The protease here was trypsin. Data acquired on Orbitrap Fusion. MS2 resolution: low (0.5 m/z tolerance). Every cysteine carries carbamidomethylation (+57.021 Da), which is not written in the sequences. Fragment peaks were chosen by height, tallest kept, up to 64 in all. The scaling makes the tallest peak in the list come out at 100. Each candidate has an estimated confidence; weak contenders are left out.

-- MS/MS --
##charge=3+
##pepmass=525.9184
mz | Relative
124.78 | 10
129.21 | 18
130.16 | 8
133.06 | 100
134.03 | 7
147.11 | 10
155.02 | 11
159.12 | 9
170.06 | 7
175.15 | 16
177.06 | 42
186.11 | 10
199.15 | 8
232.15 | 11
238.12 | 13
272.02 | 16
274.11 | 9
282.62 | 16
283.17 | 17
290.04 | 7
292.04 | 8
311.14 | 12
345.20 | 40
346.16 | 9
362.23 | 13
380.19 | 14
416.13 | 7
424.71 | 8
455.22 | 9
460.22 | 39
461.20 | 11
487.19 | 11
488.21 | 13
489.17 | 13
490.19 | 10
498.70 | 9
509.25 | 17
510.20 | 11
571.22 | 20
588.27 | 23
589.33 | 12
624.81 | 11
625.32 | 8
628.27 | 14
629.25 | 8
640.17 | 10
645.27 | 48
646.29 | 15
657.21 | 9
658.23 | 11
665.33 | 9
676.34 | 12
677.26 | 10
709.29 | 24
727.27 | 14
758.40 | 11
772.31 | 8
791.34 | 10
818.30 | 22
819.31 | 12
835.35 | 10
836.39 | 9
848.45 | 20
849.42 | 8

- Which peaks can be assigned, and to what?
  175.15: y1
232.15: y2
345.20: y3
460.22: y4
588.27: y5
645.27: y6
758.40: y7
380.19: b3
658.23: b5
818.30: b6
571.22: y5-NH3
509.25: b4-H2O
461.20: y4 13C
646.29: y6 13C
819.31: b6 13C

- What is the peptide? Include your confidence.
  ELHFMCLGQDLGR (almost certain, 99%)

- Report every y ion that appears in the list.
  y1, y2, y3, y4, y5, y6 and y7.